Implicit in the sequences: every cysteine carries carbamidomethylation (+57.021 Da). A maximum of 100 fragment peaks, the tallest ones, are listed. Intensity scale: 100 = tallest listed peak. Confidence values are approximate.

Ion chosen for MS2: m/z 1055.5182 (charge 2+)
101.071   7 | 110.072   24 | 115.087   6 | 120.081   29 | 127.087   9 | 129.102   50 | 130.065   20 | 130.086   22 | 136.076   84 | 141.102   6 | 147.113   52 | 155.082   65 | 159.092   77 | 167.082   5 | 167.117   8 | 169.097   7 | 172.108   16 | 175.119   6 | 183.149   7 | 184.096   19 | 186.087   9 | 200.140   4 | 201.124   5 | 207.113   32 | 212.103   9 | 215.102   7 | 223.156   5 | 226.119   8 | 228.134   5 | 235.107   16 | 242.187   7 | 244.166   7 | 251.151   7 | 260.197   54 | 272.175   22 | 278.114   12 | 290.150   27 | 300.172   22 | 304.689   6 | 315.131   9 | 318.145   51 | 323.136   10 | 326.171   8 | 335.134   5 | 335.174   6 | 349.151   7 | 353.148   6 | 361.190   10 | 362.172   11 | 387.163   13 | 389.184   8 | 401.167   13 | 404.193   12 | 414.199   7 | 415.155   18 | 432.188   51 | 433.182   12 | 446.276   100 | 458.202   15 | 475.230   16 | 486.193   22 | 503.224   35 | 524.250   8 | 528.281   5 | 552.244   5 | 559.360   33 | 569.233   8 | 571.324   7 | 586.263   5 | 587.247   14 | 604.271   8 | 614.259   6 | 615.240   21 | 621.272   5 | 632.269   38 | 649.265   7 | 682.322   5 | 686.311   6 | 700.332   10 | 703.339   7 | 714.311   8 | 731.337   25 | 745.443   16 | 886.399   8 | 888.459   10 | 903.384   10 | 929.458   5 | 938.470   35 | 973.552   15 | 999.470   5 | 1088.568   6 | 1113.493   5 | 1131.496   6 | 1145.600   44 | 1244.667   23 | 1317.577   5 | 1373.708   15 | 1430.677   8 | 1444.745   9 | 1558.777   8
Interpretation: YAPGYNAEVGDK[Succinyl]WIWLK
Assignment confidence: 99%
Alternative assignments: none in contention
Calculated mass: 2109.0207 Da | Matched intensity: 58% | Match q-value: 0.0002 | From protein: NADH dehydrogenase [ubiquinone] 1 alpha subcomplex subunit 10, mitochondrial (Ndufa10, Q99LC3) | Protein's organism: Mus musculus | Precursor neutral mass: 2109.022 Da | Residues whose order the peaks leave open: Y1-A2, P3-G4
Identified fragments:
| m/z | ion |
|---|---|
| 446.28 | y3 |
| 136.08 | Y immonium |
| 159.09 | W immonium |
| 260.20 | y2 |
| 147.11 | y1 |
| 318.15 | PGY internal |
| 432.19 | PGYN internal |
| 129.10 | y1-H2O |
| 1145.60 | y8 |
| 632.27 | PGYNAE internal |
| 503.22 | PGYNA internal |
| 938.47 | y15++ |
| 559.36 | y4 |
| 207.11 | a2 |
| 1244.67 | y9 |
| 130.09 | y1-NH3 |
| 235.11 | b2 |
| 745.44 | y5 |
| 973.55 | y6 |
| 1373.71 | y10 |
| 587.25 | GDK[Succinyl]W internal |
| 401.17 | GDK[Succinyl] internal |
| 361.19 | a4 |
| 315.13 | NAE internal |
| 1444.75 | y11 |
| 226.12 | APG internal |
| 524.25 | a5 |
| 389.18 | b4 |
| 1558.78 | y12 |
| 242.19 | y2-H2O |
| 649.27 | b6-NH3 |
| 349.15 | YNA internal |
| 414.20 | NAEV internal |
| 1088.57 | y7 |
| 929.46 | y15-H2O++ |
| 528.28 | K[Succinyl]WI internal |
| 552.24 | b5 |
| 335.13 | GYN internal |

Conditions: Source species: Mus musculus. The study asks how lysine succinylation of brain proteins changes after intracerebral hemorrhage in mice. Hemorrhage was induced by collagenase injection into the left striatum, with saline-injected sham controls. Brain tissue was taken 3 days later for label-free quantitative succinylproteomics, with three biological replicates per group. Conditions of this sample: strain: C57BL/6; material: brain tissue; treatment: sham (saline injection); time: 3 days after surgery; extract: succinyllysine-enriched peptides. Digestion: trypsin. These are HCD spectra acquired on Q Exactive HF.